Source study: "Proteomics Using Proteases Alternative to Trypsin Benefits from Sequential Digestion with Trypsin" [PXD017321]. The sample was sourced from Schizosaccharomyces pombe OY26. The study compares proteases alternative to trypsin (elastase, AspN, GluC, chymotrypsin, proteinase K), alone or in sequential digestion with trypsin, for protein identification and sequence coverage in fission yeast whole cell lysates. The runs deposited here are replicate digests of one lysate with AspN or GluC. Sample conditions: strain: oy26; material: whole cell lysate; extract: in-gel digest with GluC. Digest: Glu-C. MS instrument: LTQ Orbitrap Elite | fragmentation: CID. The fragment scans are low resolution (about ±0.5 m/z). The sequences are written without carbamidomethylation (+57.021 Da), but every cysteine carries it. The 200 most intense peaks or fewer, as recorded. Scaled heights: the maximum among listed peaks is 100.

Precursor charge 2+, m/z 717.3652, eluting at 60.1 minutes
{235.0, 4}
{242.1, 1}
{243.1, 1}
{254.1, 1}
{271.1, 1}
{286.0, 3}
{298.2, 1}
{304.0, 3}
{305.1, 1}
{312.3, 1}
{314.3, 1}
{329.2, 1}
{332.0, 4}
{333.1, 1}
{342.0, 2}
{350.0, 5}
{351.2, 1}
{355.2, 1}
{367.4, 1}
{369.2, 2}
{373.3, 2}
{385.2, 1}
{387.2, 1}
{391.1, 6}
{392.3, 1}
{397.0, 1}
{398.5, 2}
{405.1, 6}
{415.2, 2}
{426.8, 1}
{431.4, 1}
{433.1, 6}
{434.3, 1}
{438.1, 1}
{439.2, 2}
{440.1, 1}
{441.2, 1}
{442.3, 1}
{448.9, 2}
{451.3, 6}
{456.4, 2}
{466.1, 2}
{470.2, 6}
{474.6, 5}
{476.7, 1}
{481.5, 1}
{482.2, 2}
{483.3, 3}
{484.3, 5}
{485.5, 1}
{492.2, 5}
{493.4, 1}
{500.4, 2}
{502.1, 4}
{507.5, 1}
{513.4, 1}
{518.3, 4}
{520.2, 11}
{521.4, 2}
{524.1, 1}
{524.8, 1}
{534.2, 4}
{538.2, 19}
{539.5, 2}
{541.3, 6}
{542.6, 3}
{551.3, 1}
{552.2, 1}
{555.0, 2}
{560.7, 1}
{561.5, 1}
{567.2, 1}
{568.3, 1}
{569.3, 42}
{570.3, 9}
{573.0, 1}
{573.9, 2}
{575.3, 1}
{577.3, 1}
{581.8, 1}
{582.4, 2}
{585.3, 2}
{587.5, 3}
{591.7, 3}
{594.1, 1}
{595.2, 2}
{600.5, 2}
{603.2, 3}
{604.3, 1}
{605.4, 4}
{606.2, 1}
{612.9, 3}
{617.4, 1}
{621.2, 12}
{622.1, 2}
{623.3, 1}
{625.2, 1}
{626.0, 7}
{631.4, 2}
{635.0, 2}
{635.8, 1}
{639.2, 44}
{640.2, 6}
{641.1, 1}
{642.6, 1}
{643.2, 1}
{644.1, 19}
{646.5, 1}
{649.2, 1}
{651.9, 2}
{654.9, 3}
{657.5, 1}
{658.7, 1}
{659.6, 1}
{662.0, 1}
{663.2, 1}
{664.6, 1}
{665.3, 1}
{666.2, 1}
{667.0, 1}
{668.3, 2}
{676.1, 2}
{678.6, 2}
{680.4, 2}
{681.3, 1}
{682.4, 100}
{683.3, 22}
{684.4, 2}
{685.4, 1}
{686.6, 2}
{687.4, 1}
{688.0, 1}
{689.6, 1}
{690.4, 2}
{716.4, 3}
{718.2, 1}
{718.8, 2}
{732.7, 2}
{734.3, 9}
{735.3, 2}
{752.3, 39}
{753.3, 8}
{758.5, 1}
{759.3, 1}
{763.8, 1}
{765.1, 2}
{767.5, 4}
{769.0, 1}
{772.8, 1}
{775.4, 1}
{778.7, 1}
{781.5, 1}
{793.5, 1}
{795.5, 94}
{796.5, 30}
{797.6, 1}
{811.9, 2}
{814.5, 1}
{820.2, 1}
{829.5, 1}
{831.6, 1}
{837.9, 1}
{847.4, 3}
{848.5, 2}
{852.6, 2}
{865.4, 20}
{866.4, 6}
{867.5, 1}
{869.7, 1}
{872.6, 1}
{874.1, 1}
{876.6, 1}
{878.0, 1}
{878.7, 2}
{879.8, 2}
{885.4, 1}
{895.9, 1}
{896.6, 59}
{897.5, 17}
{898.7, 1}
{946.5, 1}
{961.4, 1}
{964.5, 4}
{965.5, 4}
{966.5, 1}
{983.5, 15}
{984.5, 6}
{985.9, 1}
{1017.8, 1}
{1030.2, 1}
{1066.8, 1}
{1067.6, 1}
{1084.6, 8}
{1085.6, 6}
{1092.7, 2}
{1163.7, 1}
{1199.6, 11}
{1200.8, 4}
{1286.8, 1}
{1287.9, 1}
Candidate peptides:
- RNAQVILTSTDSE - 99%
Elemental formula: C58H100N18O24 | Calculated monoisotopic mass: 1432.7158 Da | Mass error: +0.0 ppm | Explained intensity: 73% | Cleavages seen: 9 of 12 | Protein: Peroxiredoxin tpx1 (tpx1, O74887) | Protein positions: 65-77 | Organism: Schizosaccharomyces pombe | Precursor neutral mass: 1432.716 Da | Order taken from the database: R1-Q4
Ions assigned:
235.0  y2
350.0  y3
538.2  y5
639.2  y6
752.3  y7
865.4  y8
964.5  y9
470.2  b4
569.3  b5
682.4  b6
795.5  b7
896.6  b8
983.5  b9
1084.6  b10
1199.6  b11
644.1  b12^2
332.0  y3-H2O
433.1  y4-H2O
520.2  y5-H2O
621.2  y6-H2O
734.3  y7-H2O
847.4  y8-H2O
965.5  b9-H2O
541.3  a5
767.5  a7
351.2  y3+i
434.3  y4-H2O+i
521.4  y5-H2O+i
570.3  b5+i
622.1  y6-H2O+i
640.2  y6+i
683.3  b6+i
735.3  y7-H2O+i
753.3  y7+i
796.5  b7+i
866.4  y8+i
897.5  b8+i
984.5  b9+i
1085.6  b10+i
1200.8  b11+i